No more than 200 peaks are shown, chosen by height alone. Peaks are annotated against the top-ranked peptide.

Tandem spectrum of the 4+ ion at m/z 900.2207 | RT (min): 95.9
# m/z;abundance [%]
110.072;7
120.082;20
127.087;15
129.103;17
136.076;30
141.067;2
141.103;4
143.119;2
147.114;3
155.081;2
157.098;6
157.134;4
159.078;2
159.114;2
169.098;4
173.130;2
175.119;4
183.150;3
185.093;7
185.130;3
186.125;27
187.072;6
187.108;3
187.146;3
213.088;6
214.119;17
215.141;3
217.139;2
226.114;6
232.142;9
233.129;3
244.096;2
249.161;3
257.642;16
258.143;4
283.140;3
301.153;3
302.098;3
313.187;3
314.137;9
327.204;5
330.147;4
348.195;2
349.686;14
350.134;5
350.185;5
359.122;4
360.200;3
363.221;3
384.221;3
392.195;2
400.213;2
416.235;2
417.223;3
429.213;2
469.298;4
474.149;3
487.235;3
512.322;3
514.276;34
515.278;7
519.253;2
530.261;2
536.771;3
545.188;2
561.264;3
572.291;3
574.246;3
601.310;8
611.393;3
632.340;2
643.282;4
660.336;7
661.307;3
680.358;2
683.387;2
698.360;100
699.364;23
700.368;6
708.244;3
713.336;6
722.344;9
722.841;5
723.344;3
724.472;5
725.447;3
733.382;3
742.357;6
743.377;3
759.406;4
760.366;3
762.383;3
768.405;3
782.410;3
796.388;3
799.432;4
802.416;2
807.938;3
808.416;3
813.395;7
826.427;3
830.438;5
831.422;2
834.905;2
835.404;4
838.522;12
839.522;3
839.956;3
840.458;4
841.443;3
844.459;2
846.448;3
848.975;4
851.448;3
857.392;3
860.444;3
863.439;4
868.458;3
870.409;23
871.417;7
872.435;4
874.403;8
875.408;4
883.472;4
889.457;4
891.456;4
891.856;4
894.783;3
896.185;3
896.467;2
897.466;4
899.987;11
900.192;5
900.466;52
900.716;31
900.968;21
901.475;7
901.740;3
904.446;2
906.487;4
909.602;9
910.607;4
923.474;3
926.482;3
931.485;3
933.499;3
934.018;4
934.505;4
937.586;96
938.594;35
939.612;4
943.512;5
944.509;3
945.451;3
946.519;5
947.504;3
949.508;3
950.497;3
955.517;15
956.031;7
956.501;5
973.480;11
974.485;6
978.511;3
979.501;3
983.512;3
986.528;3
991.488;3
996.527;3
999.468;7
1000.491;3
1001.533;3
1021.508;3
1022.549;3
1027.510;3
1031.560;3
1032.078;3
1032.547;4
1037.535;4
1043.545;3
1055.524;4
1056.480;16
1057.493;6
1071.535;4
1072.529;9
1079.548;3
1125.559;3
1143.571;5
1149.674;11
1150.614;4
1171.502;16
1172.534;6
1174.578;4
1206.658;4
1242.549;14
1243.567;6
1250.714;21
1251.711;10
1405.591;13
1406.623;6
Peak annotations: [(175.119, "y1 +R"), (232.142, "y2 +G"), (360.200, "y3 +Q"), (417.223, "y4 +G"), (514.276, "y5 +P"), (257.642, "y5++"), (601.310, "y6 +S"), (301.153, "y6++"), (698.360, "y7 +P"), (349.686, "y7++"), (813.395, "y8 +D"), (870.409, "y9 +G"), (999.468, "y10 +E"), (1056.480, "y11 +G"), (1171.502, "y12 +D"), (1242.549, "y13 +A"), (1405.591, "y14 +Y"), (1174.578, "y23++"), (214.119, "b2 +NV"), (327.204, "b3 +L"), (725.447, "b6 +LER"), (363.221, "b6++"), (838.522, "b7 +L"), (937.586, "b8 +V"), (469.298, "b8++"), (1149.674, "b10 +PD"), (1250.714, "b11 +T"), (799.432, "b14++ +PYS"), (848.975, "b15++ +V"), (955.517, "b17++ +NV"), (680.358, "y7-H2O"), (839.956, "b15-H2O++"), (840.458, "b15-NH3++"), (897.466, "b16-NH3++"), (946.519, "b17-H2O++"), (1031.560, "b19-H2O++"), (1032.078, "b19-NH3++"), (186.125, "a2"), (127.087, "int PG-CO"), (155.081, "int PG"), (157.098, "int PS-CO"), (157.134, "int AL-CO"), (159.078, "int AD-CO"), (159.114, "int SV-CO"), (169.098, "int SV-H2O"), (185.093, "int PS"), (185.130, "int AL"), (187.072, "int AD"), (187.108, "int SV"), (213.088, "int PD"), (244.096, "int ADG"), (283.140, "int PGQ"), (302.098, "int DGE"), (313.187, "int VNV"), (314.137, "int PDT"), (348.195, "int ALY"), (350.134, "int YAD"), (359.122, "int DGEG"), (512.322, "int LLER"), (660.336, "int PYSVNV"), (136.076, "immonium Y"), (258.143, "y5++ iso1"), (350.185, "y7++ iso1"), (515.278, "y5 iso1"), (699.364, "y7 iso1"), (700.368, "y7 iso2"), (839.522, "b7 iso1"), (871.417, "y9 iso1"), (938.594, "b8 iso1"), (1251.711, "b11 iso1")]
Top candidate: NVLLERLVPDTPYSVNVVALYADGEGDPSPGQGR - 0.90
Formula: C158H249N43O53
Cleavages seen: 24 of 33
Species: Pogona vitticeps

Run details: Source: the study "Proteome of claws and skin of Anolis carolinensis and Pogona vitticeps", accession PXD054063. The study covers Anolis carolinensis and Pogona vitticeps. Recorded for this sample: material: back skin. The sample was digested using trypsin. Fragment spectra were generated by HCD and measured on Orbitrap Exploris 480.